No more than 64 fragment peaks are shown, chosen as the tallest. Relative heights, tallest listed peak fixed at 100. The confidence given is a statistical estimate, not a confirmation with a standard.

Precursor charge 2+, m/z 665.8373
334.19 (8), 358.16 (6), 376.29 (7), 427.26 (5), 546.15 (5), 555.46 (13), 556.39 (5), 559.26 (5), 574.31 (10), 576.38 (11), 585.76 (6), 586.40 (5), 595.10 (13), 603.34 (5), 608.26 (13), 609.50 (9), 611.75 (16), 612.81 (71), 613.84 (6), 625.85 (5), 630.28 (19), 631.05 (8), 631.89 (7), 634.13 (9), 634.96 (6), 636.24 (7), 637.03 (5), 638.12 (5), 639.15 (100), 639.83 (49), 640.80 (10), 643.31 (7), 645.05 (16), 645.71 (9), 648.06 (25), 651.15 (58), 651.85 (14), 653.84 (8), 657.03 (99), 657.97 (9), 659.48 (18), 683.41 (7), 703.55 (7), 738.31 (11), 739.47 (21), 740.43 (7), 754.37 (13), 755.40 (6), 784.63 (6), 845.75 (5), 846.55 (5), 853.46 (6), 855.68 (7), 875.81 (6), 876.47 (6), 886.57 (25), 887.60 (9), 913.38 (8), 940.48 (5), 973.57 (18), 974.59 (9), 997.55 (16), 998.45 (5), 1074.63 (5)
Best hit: AANTSFYSLTAGK, 0.99
Modified residues: none | Elemental formula: C59H91N15O20 | Calculated mass: 1329.6565 Da | Precursor error: +2.7 ppm | Share of listed intensity explained: 29% | Cleavages seen: 8 of 12
Identified fragments: y4 = 376.29; y6 = 576.38; y7 = 739.47; y8 = 886.57; y9 = 973.57; y10 = 1074.63; y11^2 = 595.10; y12^2 = 630.28; b5-H2O = 427.26; b6-H2O = 574.31; b7-NH3 = 738.31; p-H2O^2 = 657.03; y7 13C = 740.43; y8 13C = 887.60; y9 13C = 974.59

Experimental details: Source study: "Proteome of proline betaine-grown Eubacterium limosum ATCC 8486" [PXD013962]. The sample was prepared from Eubacterium limosum. The sample: strain: ATCC 8486; material: cells; medium: defined medium with 50 mM proline betaine; treatment: growth substrate proline betaine. Proteolytic enzyme: trypsin. Spectra from Orbitrap Fusion. The fragment scans are low resolution (about ±0.5 m/z).